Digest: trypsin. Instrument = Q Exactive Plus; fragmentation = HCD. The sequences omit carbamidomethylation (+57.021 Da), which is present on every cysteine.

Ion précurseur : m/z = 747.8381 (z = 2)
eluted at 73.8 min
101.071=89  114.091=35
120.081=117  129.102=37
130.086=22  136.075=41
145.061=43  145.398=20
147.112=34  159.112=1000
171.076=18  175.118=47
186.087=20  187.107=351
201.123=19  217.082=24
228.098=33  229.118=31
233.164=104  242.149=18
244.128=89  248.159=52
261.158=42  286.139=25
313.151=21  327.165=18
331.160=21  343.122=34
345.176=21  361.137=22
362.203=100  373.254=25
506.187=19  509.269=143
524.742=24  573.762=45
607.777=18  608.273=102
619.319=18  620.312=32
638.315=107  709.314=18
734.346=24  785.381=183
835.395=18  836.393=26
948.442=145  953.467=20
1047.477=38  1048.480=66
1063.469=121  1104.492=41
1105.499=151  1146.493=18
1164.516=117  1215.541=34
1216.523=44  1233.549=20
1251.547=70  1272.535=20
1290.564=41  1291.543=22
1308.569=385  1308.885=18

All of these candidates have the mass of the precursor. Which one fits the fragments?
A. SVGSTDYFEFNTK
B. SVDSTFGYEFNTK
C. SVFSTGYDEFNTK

A

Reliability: 0.99
Labelled peaks: 147.112 (y1); 248.159 (y2); 362.203 (y3); 509.269 (y4); 638.315 (y5); 785.381 (y6); 948.442 (y7); 1063.469 (y8); 1164.516 (y9); 1251.547 (y10); 1308.569 (y11); 187.107 (b2); 244.128 (b3); 331.160 (b4); 129.102 (y1-H2O); 130.086 (y1-NH3); 345.176 (y3-NH3); 573.762 (y9-H2O²⁺); 1290.564 (y11-H2O); 1291.543 (y11-NH3); 313.151 (b4-H2O); 159.112 (a2); 145.061 (internal GS); 217.082 (internal TD); 361.137 (internal GSTD); 120.081 (F immonium); 136.075 (Y immonium)
Likely interfering peptide: FLQGPDTDMDVVR/2 at m/z 746.86, with 175.118 (y1); 261.158 (b2); 373.254 (y3); 619.319 (y5); 734.346 (y6); 835.395 (y7); 1047.477 (y9); 1104.492 (y10)